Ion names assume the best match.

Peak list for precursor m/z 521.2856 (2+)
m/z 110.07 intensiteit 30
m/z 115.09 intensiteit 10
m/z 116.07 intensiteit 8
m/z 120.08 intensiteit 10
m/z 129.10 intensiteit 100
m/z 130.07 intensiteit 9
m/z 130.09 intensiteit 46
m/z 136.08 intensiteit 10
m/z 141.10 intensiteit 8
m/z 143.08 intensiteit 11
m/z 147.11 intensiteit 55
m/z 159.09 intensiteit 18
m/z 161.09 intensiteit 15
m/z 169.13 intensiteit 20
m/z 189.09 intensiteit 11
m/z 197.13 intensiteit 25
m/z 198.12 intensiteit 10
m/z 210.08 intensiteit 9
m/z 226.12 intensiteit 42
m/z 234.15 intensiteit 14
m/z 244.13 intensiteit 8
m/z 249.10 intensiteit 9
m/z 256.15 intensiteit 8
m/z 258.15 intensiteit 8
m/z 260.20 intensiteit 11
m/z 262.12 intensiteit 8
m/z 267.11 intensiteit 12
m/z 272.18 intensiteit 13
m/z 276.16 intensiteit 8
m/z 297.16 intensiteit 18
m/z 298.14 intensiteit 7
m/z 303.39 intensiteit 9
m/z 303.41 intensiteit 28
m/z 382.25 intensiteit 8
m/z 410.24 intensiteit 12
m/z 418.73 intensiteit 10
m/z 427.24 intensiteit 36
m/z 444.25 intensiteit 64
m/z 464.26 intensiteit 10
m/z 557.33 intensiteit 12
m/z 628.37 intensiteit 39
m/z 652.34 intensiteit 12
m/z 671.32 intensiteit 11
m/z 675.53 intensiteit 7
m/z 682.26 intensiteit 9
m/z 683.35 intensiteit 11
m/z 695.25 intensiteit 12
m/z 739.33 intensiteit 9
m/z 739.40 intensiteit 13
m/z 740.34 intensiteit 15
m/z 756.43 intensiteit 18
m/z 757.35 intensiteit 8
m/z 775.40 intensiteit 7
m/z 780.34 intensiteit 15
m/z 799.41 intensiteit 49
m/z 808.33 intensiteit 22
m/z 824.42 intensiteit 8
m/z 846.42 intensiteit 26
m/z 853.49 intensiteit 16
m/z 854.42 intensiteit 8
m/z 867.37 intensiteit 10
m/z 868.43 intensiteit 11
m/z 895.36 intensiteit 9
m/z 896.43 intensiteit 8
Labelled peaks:
147.11 y1 +K
276.16 y2 +E
444.25 y4 +PA
557.33 y5 +I
628.37 y6 +A
756.43 y7 +Q
427.24 y8++ +P
189.09 b2 +ST
129.10 y1-H2O
130.09 y1-NH3
739.40 y7-NH3
418.73 y8-NH3++
161.09 a2
258.15 a3
297.16 int. PQA
298.14 int. PAE
410.24 int. PQAI
Candidate: STPQAIPAEK (prob. 0.99)
Modified residues: none | Formula: C45H76N12O16 | Theoretical neutral mass: 1040.5502 Da | Share of listed intensity explained: 42% | Backbone bonds with an ion: 7 of 9 | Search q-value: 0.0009 | Precursor neutral mass: 1040.557 Da | Residues whose order the peaks leave open: S1-T2, P7-A8

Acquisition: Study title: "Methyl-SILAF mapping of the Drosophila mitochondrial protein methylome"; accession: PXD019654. Taxon: Drosophila melanogaster. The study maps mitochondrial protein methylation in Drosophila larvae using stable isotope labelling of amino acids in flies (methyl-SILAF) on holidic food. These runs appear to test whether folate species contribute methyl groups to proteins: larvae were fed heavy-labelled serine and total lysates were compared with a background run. The enzyme used for digestion was trypsin. Spectra were acquired by HCD fragmentation.